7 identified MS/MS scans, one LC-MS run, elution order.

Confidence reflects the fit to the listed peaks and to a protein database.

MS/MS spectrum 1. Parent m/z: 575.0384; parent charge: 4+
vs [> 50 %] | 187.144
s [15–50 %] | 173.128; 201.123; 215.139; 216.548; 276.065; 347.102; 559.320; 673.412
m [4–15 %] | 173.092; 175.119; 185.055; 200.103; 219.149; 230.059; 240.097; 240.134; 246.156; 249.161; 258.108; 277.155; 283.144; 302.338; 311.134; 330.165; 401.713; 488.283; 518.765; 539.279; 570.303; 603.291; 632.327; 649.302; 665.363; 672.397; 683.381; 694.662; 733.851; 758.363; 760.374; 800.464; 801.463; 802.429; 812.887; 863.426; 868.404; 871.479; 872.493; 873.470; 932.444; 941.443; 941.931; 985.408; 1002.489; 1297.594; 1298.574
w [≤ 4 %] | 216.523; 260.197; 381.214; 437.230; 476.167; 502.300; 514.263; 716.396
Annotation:
381.21  y3
539.28  y5
985.41  y9
1297.59  y12
649.30  y12(2+)
812.89  y15(2+)
941.44  y17(2+)
694.66  y19(3+)
215.14  b2
277.16  y2-NH3
868.40  y16-NH3(2+)
932.44  y17-H2O(2+)
187.14  a2
330.17  internal SLE
Sequence: TISLEQAQKPSKDDTDSASFK via the M+1 peak
Chance of being right: 85%
Runners-up: none of these [15%]
Modified residues: none
Chemical formula: C97H158N26O38
Monoisotopic mass: 2295.1230 Da
Intensity explained: 31%
Backbone bonds with an ion: 7 of 20

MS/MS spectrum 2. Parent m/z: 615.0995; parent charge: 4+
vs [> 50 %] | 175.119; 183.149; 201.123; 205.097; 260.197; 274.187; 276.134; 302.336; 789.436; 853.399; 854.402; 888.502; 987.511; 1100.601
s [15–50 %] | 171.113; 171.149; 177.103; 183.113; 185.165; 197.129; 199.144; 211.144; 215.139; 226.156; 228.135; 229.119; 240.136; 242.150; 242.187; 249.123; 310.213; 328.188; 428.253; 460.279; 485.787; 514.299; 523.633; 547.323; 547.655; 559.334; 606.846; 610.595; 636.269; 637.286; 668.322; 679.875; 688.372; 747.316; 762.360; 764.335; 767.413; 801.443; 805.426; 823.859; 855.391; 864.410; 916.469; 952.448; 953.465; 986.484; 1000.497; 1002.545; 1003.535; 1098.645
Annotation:
260.20  y2
460.28  y4
789.44  y7
888.50  y8
1098.65  y10
679.88  b11(2+)
523.63  b13(3+)
242.19  y2-H2O
211.14  b2-NH3
610.60  parent-NH3(4+)
Sequence: KVQELRPSYEKPIVTEVAELK via the M+1 peak
Chance of being right: 85%
Runners-up: none of these [15%]
Modified residues: none
Chemical formula: C111H186N28O34
Monoisotopic mass: 2455.3686 Da
Intensity explained: 16%
Backbone bonds with an ion: 5 of 20

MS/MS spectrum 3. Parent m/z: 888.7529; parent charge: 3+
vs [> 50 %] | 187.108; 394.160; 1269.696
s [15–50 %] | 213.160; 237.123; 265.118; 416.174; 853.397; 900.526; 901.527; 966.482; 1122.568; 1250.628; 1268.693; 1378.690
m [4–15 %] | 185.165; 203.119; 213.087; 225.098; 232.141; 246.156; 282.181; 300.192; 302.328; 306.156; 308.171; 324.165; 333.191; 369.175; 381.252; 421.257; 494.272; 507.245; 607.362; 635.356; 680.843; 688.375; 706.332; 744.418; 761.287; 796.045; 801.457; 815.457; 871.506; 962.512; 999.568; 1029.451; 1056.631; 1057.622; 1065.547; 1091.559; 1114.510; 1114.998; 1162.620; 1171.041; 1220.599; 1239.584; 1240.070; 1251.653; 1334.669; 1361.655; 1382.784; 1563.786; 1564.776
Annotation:
187.11  y2
324.17  y3
494.27  y5
607.36  y6
744.42  y7
815.46  y8
962.51  y9
1091.56  y10
1220.60  y11
1563.79  y14
796.05  y21(3+)
416.17  b3
761.29  b6
1029.45  b17(2+)
1114.51  b19(2+)
1171.04  b20(2+)
1239.58  b21(2+)
306.16  y3-H2O
308.17  internal HLG
421.26  internal HLGI
1564.78  y14 M+1
Sequence: FMHSEEKPDTELEEFAHLGIHPA
Chance of being right: 99%
Modified residues: none
Chemical formula: C119H174N30O38S
Monoisotopic mass: 2663.2326 Da
Intensity explained: 24%
Backbone bonds with an ion: 14 of 22

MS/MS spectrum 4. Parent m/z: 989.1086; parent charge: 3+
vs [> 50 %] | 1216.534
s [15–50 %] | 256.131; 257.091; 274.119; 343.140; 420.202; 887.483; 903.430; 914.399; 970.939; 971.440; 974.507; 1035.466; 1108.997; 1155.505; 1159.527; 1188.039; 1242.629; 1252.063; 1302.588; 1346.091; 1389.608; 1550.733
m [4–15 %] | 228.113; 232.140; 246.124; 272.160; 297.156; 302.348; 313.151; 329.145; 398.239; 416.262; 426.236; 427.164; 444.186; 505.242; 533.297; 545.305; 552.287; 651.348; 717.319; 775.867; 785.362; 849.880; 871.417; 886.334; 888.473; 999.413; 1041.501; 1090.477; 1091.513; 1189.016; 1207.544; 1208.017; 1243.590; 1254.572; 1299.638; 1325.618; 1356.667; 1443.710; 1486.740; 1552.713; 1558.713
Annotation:
416.26  y3
545.31  y4
1041.50  y8
785.36  y12(2+)
849.88  y13(2+)
914.40  y14(2+)
970.94  y15(2+)
1035.47  y16(2+)
1109.00  y17(2+)
1159.53  y18(2+)
1188.04  y19(2+)
1216.53  y20(2+)
1252.06  y21(2+)
1302.59  y22(2+)
1346.09  y23(2+)
1389.61  y24(2+)
274.12  b2
1207.54  y20-H2O(2+)
1208.02  y20-NH3(2+)
343.14  b3-H2O
444.19  b4-H2O
246.12  a2
971.44  y15(2+) M+1
Sequence: WSSTAGGTFEIEEC(+57.02)PRDYFGEELQR via the M+1 peak
Chance of being right: 99%
Modified residues: carbamidomethylation on C14
Chemical formula: C129H186N34O45S
Monoisotopic mass: 2963.3032 Da
Intensity explained: 52%
Backbone bonds with an ion: 16 of 24

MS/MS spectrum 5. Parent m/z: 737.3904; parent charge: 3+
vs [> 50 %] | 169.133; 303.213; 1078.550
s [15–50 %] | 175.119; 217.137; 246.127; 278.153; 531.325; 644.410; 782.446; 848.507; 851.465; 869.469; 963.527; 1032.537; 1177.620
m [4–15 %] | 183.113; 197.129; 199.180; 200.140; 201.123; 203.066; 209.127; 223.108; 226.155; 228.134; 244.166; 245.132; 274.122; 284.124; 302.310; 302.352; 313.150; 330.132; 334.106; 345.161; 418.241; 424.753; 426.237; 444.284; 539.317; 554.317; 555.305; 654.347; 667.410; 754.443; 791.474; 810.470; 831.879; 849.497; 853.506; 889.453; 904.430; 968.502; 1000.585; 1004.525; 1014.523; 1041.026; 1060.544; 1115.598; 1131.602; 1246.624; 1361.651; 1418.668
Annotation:
175.12  y1
303.21  y2
418.24  y3
531.33  y4
644.41  y5
791.47  y6
848.51  y7
424.75  y7(2+)
963.53  y8
1078.55  y9
1177.62  y10
1041.03  y19(2+)
226.16  b2
667.41  b7
782.45  b8
869.47  b9
1032.54  b10
1131.60  b11
1246.62  b12
1361.65  b13
1418.67  b14
1060.54  y9-H2O
209.13  b2-NH3
851.47  b9-H2O
426.24  b9-H2O(2+)
1014.52  b10-H2O
754.44  a8
203.07  internal DS
313.15  internal PGGT
330.13  internal VDD
539.32  internal PGGTLL
Sequence: KPGGTLLDSYVDDGFLLDKR via the M+1 peak
Chance of being right: 99%
Modified residues: none
Chemical formula: C99H157N25O32
Monoisotopic mass: 2208.1426 Da
Intensity explained: 63%
Backbone bonds with an ion: 15 of 19

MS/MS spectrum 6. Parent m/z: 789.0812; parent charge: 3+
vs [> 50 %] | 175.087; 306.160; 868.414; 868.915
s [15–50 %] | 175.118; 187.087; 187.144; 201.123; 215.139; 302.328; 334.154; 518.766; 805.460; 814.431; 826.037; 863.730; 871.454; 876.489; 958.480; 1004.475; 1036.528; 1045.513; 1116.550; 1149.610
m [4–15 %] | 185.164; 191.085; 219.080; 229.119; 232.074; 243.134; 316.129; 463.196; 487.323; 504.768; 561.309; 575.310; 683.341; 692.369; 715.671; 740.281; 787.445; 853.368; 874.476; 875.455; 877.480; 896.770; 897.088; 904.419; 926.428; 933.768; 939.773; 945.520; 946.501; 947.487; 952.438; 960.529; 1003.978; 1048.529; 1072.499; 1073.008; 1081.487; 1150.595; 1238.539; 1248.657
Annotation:
487.32  y4
814.43  y7
871.45  y8
958.48  y9
1045.51  y10
1116.55  y11
243.13  b2
692.37  b6
805.46  b7
876.49  b8
1036.53  b9
518.77  b9(2+)
1149.61  b10
575.31  b10(2+)
1248.66  b11
787.45  b7-H2O
215.14  a2
Sequence: ELLQHAIAC(+57.02)LVASSGPDDQLVK via the M+1 peak
Chance of being right: 99%
Modified residues: carbamidomethylation on C9
Chemical formula: C102H170N28O34S
Monoisotopic mass: 2363.2155 Da
Intensity explained: 32%
Backbone bonds with an ion: 12 of 21

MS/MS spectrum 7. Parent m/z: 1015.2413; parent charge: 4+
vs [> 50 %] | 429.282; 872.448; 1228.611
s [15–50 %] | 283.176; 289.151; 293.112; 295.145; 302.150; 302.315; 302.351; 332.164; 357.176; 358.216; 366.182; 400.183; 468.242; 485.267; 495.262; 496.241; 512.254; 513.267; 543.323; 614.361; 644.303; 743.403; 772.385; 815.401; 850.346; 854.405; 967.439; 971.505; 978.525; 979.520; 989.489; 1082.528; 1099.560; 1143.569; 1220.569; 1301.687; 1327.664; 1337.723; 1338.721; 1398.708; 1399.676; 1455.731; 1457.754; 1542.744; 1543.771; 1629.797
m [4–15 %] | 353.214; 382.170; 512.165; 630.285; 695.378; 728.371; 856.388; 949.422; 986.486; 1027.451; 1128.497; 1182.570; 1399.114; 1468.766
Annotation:
429.28  y4
543.32  y5
614.36  y6
743.40  y7
872.45  y8
971.51  y9
1099.56  y10
1228.61  y11
1327.66  y12
1398.71  y13
1455.73  y14
728.37  y14(2+)
1542.74  y15
1629.80  y16
815.40  y16(2+)
400.18  b4
513.27  b5
644.30  b6
1082.53  y10-NH3
382.17  b4-H2O
495.26  b5-H2O
496.24  b5-NH3
485.27  a5
283.18  internal PGK
293.11  internal EY
332.16  internal LMS
357.18  internal DQL
Sequence: GVDQLMSLLESLC(+57.02)KGEYEC(+57.02)TLSSGAVEQVEEANPGKK via the M+2 peak
Chance of being right: 90%
Modified residues: carbamidomethylation on C13 and carbamidomethylation on C19
Chemical formula: C170H279N45O63S3
Monoisotopic mass: 4054.9173 Da
Intensity explained: 56%
Backbone bonds with an ion: 16 of 36

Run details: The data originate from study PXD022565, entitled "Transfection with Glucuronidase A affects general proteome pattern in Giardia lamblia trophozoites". Taxon: Giardia duodenalis assemblage B. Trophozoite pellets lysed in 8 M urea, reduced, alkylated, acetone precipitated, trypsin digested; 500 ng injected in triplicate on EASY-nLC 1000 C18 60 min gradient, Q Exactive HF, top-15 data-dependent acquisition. Recorded for this sample: strain: WBC6; material: trophozoites; genotype: wild type (untransfected); medium: modified TYI-S-33. Digestion enzyme: trypsin. Acquisition details: instrument Q Exactive HF, fragmentation HCD.